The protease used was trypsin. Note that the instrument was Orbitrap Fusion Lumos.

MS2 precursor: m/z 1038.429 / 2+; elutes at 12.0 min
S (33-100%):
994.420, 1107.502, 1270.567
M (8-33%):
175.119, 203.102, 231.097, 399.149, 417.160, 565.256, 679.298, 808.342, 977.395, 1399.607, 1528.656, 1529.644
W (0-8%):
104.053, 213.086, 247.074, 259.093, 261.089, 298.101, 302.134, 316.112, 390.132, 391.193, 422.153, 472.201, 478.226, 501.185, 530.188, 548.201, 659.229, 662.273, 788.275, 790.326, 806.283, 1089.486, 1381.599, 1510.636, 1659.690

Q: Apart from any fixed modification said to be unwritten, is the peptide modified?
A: Nope.

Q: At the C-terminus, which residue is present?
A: Arginine, i.e. R.

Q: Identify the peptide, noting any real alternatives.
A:
1) TEADMEEYIWENSSSER, near certain, 99%

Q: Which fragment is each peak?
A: 104.053 -> imm(M), 175.119 -> y1, 203.102 -> a2, 213.086 -> b2-H2O, 231.097 -> b2, 247.074 -> internal DM, 259.093 -> internal EE, 261.089 -> internal ME, 298.101 -> internal EAD-H2O, 302.134 -> b3, 316.112 -> internal EAD, 390.132 -> internal MEE, 391.193 -> y3, 399.149 -> b4-H2O, 417.160 -> b4, 422.153 -> internal EEY, 478.226 -> y4, 530.188 -> b5-H2O, 548.201 -> b5, 565.256 -> y5, 659.229 -> b6-H2O, 662.273 -> y6-NH3, 679.298 -> y6, 788.275 -> b7-H2O, 790.326 -> y7-H2O, 806.283 -> b7, 808.342 -> y7, 977.395 -> y8-NH3, 994.420 -> y8, 1089.486 -> y9-H2O, 1107.502 -> y9, 1270.567 -> y10, 1381.599 -> y11-H2O, 1399.607 -> y11, 1510.636 -> y12-H2O, 1528.656 -> y12, 1659.690 -> y13

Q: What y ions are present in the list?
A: y1, y3, y4, y5, y6, y7, y8, y9, y10, y11, y12 and y13.